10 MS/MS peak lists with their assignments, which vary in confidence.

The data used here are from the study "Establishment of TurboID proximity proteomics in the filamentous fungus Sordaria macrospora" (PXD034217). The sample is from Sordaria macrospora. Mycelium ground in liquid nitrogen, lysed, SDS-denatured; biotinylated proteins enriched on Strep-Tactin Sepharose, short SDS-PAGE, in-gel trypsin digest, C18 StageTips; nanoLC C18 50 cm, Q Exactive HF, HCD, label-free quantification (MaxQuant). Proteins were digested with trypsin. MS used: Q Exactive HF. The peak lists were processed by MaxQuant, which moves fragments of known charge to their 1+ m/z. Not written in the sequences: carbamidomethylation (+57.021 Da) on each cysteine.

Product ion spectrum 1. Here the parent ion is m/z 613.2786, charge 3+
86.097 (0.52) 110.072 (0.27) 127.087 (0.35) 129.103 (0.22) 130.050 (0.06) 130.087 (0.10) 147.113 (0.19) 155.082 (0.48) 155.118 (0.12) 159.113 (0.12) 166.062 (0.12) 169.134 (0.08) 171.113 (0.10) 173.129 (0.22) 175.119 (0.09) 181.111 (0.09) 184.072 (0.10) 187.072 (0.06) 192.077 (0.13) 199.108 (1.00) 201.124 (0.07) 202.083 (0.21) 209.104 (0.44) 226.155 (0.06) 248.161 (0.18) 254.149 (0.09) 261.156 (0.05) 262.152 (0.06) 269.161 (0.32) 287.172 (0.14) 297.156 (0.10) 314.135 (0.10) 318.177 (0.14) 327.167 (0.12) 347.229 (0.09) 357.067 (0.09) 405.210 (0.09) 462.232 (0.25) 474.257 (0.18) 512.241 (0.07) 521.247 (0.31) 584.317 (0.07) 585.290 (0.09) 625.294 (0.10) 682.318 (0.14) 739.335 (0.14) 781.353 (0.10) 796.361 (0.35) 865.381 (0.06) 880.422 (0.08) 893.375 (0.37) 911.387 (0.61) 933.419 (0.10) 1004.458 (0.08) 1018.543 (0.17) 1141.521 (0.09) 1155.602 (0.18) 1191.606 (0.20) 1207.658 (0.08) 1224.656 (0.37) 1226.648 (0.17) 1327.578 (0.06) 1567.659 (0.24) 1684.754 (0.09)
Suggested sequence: GPVQEGEHASEDQPTEK (very strong, 98%)
Observed mass: 1836.814 Da
Interpreted peaks:
- 147.113: y1
- 474.257: y4
- 933.419: y8
- 1004.458: y9
- 1141.521: y10
- 1327.578: y12
- 155.082: b2
- 254.149: b3
- 129.103: y1-H2O
- 130.087: y1-NH3
- 585.290: y5-NH3
- 1567.659: y14-NH3
- 127.087: a2
- 226.155: a3
- 327.167: internal-QPT
- 110.072: imm. H

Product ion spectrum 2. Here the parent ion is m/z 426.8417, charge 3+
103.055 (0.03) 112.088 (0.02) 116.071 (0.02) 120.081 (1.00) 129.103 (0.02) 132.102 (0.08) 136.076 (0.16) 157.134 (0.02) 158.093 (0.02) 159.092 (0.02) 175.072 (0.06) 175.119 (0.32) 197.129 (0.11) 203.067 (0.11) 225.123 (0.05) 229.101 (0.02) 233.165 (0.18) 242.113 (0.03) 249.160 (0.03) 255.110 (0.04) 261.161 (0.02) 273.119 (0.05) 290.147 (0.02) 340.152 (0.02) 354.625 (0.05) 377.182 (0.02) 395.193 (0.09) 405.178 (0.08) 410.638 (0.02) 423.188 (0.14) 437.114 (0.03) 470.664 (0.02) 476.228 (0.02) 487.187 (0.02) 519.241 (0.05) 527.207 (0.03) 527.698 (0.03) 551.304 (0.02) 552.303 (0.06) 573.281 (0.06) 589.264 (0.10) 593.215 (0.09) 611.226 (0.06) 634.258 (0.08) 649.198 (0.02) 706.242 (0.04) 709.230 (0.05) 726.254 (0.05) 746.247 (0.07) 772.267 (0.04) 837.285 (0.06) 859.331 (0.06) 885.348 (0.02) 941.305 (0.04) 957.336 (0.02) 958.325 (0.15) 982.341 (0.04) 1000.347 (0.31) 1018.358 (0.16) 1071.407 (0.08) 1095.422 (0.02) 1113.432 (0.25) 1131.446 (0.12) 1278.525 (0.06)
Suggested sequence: FLYEDPWDR with a calcium ion in place of two protons (+37.947 Da) (unlocalised) (strong, 90%)
From protein: Pyruvate carboxylase (SMACR_05967, A0A8S8ZUM7) | Observed mass: 1277.503 Da
Interpreted peaks:
- 175.119: y1
- 290.147: y2
- 476.228: y3
- 573.281: y4
- 726.254: y5
- 1018.358: y7
- 1131.446: y8
- 261.161: b2
- 706.242: b5
- 158.093: y1-NH3
- 273.119: y2-NH3
- 709.230: y5-NH3
- 354.625: y5-H2O^2+
- 837.285: y6-H2O
- 1000.347: y7-H2O
- 1113.432: y8-H2O
- 233.165: a2
- 437.114: internal-D(ca)PW
- 112.088: imm. R-NH3
- 120.081: imm. F
- 136.076: imm. Y
- 159.092: imm. W

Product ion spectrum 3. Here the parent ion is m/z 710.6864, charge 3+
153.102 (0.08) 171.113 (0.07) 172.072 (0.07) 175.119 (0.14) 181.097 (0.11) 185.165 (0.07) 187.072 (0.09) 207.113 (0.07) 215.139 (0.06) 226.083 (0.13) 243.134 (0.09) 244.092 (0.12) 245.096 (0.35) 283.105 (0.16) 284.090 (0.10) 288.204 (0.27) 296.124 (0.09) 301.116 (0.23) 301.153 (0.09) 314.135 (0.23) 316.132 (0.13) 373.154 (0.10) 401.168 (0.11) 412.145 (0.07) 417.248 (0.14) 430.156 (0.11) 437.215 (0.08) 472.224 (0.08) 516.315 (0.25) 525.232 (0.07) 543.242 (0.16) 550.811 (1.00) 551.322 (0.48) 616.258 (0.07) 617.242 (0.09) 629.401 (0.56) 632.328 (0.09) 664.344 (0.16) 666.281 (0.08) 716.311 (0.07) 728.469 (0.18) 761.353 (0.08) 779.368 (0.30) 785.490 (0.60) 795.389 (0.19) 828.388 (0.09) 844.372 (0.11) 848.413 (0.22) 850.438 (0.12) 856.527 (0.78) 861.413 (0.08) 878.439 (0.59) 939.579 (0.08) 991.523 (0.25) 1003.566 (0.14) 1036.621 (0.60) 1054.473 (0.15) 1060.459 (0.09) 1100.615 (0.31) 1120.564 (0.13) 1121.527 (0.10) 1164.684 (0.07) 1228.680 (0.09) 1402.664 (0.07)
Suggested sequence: ADPTDSSQ(deam)VGAPM(ox)AGVLVELR (weak, 50%) / ADPTDSSQVGAPM(ox)AGVLVELR picked at isotope +1 (weak, 45%)
Deamidation and a 13C precursor both add about 1 Da.
From protein: Pyruvate carboxylase (SMACR_05967, A0A8S8ZUM7) | Observed mass: 2129.037 Da
Interpreted peaks, assuming the first:
- 175.119: y1
- 288.204: y2
- 417.248: y3
- 516.315: y4
- 629.401: y5
- 728.469: y6
- 785.490: y7
- 856.527: y8
- 1003.566: y9
- 1100.615: y10
- 550.811: y10^2+
- 1228.680: y12
- 187.072: b2
- 1036.621: y10-CH4SO
- 1164.684: y12-CH4SO
- 296.124: internal-DPT-H2O
- 314.135: internal-DPT
- 316.132: internal-APM(ox)
- 373.154: internal-GAPM(ox)
- 401.168: internal-PTDS
- 472.224: internal-PM(ox)AGV
- 617.242: internal-PTDSSQ(deam)

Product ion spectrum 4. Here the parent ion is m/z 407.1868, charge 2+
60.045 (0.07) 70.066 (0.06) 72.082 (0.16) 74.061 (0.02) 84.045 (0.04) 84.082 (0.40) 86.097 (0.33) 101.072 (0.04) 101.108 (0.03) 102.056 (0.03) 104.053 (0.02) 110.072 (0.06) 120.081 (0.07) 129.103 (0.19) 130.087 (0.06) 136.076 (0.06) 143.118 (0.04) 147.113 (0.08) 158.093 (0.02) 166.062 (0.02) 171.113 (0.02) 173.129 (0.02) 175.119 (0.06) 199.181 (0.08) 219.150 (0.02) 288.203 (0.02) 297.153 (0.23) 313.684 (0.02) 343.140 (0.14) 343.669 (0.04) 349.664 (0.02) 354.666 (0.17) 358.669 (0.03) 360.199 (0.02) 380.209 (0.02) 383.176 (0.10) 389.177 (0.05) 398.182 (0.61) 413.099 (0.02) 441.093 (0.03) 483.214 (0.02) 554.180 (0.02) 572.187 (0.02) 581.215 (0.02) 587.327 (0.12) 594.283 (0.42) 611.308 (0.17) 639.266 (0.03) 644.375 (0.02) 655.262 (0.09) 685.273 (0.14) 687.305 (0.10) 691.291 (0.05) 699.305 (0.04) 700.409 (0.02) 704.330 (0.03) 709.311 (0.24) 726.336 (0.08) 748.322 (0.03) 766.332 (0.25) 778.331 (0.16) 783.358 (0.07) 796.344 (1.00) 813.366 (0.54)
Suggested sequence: SDAELLK with a calcium ion in place of two protons (+37.947 Da) (unlocalised) (strong, 90%)
From protein: Biotin carboxylase (SMACR_09567, A0A8S8ZG96) | Observed mass: 812.359 Da
Interpreted peaks:
- 147.113: y1
- 611.308: y5
- 726.336: y6
- 441.093: b4
- 554.180: b5
- 129.103: y1-H2O
- 130.087: y1-NH3
- 594.283: y5-NH3
- 297.153: y5-H2O^2+
- 709.311: y6-NH3
- 354.666: y6-H2O^2+
- 60.045: a1
- 413.099: a4
- 398.182: precursor-H2O^2+
- 813.366: precursor
- 84.082: imm. K-NH3
- 86.097: imm. L/I
- 101.108: imm. K

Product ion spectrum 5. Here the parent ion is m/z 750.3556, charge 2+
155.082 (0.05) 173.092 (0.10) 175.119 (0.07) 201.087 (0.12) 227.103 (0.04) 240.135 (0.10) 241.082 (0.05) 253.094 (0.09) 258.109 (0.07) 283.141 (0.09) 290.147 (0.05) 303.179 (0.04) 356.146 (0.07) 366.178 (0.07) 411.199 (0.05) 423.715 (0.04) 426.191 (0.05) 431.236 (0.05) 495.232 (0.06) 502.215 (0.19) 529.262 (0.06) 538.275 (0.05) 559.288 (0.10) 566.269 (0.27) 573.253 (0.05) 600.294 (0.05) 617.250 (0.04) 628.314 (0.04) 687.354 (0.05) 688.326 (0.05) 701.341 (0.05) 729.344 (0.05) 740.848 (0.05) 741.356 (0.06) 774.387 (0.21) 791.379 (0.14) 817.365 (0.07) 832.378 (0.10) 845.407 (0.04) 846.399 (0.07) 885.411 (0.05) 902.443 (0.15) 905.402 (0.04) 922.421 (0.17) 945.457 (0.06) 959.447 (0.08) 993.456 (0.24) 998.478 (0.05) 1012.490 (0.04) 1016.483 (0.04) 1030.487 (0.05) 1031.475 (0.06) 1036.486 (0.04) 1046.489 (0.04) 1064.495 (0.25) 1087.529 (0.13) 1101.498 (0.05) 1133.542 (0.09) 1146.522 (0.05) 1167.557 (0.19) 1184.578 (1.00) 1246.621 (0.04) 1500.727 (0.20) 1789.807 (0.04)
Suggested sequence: DHLSTISKPDDDR picked at isotope +1 (moderate, 75%)
Observed mass: 1498.697 Da (M+1 peak)
Interpreted peaks:
- 175.119: y1
- 290.147: y2
- 617.250: y5
- 832.378: y7
- 945.457: y8
- 1133.542: y10
- 1246.621: y11
- 253.094: b2
- 366.178: b3
- 740.848: precursor-H2O^2+
- 741.356: precursor-NH3^2+

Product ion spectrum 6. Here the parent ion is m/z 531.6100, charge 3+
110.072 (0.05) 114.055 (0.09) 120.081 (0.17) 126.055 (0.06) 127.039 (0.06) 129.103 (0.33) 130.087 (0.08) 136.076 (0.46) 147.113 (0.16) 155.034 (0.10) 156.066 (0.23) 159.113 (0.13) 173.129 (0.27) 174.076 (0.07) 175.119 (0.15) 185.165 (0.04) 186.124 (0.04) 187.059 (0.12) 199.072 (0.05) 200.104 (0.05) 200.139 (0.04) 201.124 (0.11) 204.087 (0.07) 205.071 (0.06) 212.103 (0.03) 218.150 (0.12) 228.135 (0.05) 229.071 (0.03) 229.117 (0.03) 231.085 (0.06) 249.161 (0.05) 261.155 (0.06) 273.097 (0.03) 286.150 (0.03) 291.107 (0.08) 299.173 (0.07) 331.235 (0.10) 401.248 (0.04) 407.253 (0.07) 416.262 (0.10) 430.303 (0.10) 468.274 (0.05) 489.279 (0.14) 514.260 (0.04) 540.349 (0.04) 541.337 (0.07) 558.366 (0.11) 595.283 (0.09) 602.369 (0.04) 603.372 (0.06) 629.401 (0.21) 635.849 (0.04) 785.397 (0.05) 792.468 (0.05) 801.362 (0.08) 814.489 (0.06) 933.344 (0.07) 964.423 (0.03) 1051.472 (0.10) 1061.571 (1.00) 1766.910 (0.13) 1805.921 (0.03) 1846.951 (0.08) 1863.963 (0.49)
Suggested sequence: (fo)-VKEEASEYAQVLAK (moderate, 80%) / VKEEAS(fo)EYAQVLAK (very weak, 5%)
Same sequence; the site is what is uncertain.
From protein: 40S ribosomal protein S6 (SMACR_06262, A0A8S8ZJN1) | Observed mass: 1591.808 Da
Interpreted peaks, assuming the first:
- 147.113: y1
- 218.150: y2
- 331.235: y3
- 430.303: y4
- 558.366: y5
- 629.401: y6
- 792.468: y7
- 514.260: b4
- 801.362: b7
- 964.423: b8
- 129.103: y1-H2O
- 130.087: y1-NH3
- 200.139: y2-H2O
- 201.124: y2-NH3
- 541.337: y5-NH3
- 1061.571: y10-H2O
- 299.173: internal-AQV
- 136.076: imm. Y

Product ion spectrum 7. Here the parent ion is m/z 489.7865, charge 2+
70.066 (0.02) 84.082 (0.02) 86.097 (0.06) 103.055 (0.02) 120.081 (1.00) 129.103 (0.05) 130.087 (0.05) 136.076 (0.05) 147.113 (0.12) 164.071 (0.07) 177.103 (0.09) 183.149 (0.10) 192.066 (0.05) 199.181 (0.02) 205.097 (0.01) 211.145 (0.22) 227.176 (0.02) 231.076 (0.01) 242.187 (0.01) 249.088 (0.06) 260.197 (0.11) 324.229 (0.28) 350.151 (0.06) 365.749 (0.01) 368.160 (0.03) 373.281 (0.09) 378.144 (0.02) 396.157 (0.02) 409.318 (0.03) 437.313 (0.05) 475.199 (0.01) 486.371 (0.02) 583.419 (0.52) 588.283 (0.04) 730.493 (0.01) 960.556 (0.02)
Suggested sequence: (fo)-YGFPIIIK (moderate, 80%)
Observed mass: 977.558 Da
Interpreted peaks:
- 147.113: y1
- 260.197: y2
- 373.281: y3
- 486.371: y4
- 583.419: y5
- 730.493: y6
- 365.749: y6^2+
- 192.066: b1
- 249.088: b2
- 396.157: b3
- 129.103: y1-H2O
- 130.087: y1-NH3
- 242.187: y2-H2O
- 231.076: b2-H2O
- 378.144: b3-H2O
- 475.199: b4-H2O
- 588.283: b5-H2O
- 164.071: a1
- 368.160: a3
- 177.103: internal-GF-CO
- 183.149: internal-PI-CO
- 199.181: internal-II-CO
- 205.097: internal-GF
- 211.145: internal-PI
- 227.176: internal-II
- 324.229: internal-PII
- 437.313: internal-PIII
- 70.066: imm. P
- 84.082: imm. K-NH3
- 86.097: imm. L/I
- 120.081: imm. F
- 136.076: imm. Y

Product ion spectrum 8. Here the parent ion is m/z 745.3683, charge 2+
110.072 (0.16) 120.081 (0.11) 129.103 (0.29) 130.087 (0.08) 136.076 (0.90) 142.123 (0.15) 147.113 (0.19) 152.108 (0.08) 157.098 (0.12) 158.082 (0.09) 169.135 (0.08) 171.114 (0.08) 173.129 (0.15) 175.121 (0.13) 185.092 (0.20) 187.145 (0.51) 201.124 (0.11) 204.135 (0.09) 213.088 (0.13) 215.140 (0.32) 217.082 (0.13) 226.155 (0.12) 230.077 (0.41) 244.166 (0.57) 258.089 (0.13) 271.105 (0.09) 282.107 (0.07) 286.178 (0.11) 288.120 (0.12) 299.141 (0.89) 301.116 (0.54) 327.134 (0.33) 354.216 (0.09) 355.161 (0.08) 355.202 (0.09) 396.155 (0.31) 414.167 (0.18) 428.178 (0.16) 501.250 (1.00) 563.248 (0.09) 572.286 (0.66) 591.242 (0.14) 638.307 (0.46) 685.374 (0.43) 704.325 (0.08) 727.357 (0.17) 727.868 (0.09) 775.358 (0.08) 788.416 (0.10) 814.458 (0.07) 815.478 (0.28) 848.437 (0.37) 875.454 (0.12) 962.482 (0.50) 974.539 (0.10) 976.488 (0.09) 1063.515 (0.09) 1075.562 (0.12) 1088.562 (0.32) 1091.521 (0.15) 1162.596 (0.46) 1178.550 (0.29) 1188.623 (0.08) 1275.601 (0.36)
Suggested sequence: LTPSS(fo)QYLAPCPK (moderate, 80%) / LTPS(fo)SQYLAPCPK (very weak, 5%)
Same sequence; the site is what is uncertain.
From protein: Uncharacterized protein (SMACR_08935, A0A8S8ZPW9) | Observed mass: 1488.722 Da
Interpreted peaks, assuming the first:
- 147.113: y1
- 244.166: y2
- 501.250: y4
- 572.286: y5
- 685.374: y6
- 848.437: y7
- 976.488: y8
- 1091.521: y9
- 1178.550: y10
- 1275.601: y11
- 638.307: y11^2+
- 215.140: b2
- 129.103: y1-H2O
- 130.087: y1-NH3
- 226.155: y2-H2O
- 187.145: a2
- 157.098: internal-PS-CO
- 185.092: internal-PS
- 428.178: internal-PSS(fo)Q
- 591.242: internal-PSS(fo)QY
- 704.325: internal-PSS(fo)QYL
- 136.076: imm. Y

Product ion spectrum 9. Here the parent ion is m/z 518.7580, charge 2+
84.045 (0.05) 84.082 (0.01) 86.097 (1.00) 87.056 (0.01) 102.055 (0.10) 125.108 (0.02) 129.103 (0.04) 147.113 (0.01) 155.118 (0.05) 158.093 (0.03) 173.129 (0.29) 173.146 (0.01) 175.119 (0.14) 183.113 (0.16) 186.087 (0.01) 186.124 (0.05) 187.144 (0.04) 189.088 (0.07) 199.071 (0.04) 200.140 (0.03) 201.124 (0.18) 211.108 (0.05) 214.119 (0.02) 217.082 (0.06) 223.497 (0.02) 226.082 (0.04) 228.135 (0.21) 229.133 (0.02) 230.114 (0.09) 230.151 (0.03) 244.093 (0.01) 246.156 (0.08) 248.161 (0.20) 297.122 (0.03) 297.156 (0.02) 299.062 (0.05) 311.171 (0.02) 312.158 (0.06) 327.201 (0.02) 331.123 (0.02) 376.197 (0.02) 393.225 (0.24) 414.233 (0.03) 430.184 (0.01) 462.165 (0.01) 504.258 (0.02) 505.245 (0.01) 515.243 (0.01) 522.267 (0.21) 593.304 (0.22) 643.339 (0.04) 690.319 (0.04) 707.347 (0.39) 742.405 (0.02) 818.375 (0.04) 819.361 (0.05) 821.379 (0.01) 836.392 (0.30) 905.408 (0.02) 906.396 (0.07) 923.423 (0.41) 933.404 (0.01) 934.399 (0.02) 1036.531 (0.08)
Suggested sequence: LSENAEFAR (very strong, 99%)
From protein: Pyruvate carboxylase (SMACR_05967, A0A8S8ZUM7) | Observed mass: 1035.501 Da
Interpreted peaks:
- 175.119: y1
- 246.156: y2
- 393.225: y3
- 522.267: y4
- 593.304: y5
- 297.156: y5^2+
- 707.347: y6
- 836.392: y7
- 923.423: y8
- 201.124: b2
- 515.243: b5
- 158.093: y1-NH3
- 376.197: y3-NH3
- 504.258: y4-H2O
- 505.245: y4-NH3
- 690.319: y6-NH3
- 818.375: y7-H2O
- 819.361: y7-NH3
- 905.408: y8-H2O
- 906.396: y8-NH3
- 183.113: b2-H2O
- 312.158: b3-H2O
- 173.129: a2
- 186.087: internal-NA
- 189.088: internal-SE-CO
- 199.071: internal-SE-H2O
- 217.082: internal-SE
- 226.082: internal-EN-H2O
- 244.093: internal-EN
- 331.123: internal-SEN
- 84.045: imm. E-H2O
- 86.097: imm. L/I
- 87.056: imm. N
- 102.055: imm. E

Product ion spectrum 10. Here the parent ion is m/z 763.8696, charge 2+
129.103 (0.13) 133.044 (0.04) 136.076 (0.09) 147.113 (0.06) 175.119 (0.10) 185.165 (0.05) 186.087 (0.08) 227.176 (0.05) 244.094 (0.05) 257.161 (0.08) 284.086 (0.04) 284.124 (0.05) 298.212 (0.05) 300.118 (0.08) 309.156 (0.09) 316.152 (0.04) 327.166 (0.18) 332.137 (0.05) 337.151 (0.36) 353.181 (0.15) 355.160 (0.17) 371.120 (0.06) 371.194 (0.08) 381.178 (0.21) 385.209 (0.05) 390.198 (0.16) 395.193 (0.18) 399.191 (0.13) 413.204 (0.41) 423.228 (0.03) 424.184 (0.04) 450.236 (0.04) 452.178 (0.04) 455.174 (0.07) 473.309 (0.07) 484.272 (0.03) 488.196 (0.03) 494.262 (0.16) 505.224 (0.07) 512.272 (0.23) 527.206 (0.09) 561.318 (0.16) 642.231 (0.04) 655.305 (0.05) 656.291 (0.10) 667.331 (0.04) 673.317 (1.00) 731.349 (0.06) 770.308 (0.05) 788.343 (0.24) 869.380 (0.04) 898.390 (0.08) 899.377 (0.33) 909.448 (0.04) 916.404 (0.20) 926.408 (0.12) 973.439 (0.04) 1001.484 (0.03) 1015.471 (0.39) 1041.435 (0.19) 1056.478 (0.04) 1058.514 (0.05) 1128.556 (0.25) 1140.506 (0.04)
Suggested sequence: VDTT(-h2o)LVQDPADNEK (weak, 60%) / VD(-h2o)TTLVQDPADNEK (very weak, 20%) / VDT(-h2o)TLVQDPADNEK (very weak, 5%)
Same sequence; the site is what is uncertain.
From protein: Uncharacterized protein (SMACR_01282, A0A8S8ZXI4) | Observed mass: 1525.725 Da
Interpreted peaks, assuming the first:
- 147.113: y1
- 390.198: y3
- 505.224: y4
- 673.317: y6
- 788.343: y7
- 916.404: y8
- 1015.471: y9
- 1128.556: y10
- 316.152: b3
- 399.191: b4
- 512.272: b5
- 129.103: y1-H2O
- 488.196: y4-NH3
- 655.305: y6-H2O
- 656.291: y6-NH3
- 898.390: y8-H2O
- 899.377: y8-NH3
- 381.178: b4-H2O
- 494.262: b5-H2O
- 371.194: a4
- 244.094: internal-QD
- 284.124: internal-DPA
- 300.118: internal-DTT(-h2o)
- 413.204: internal-DTT(-h2o)L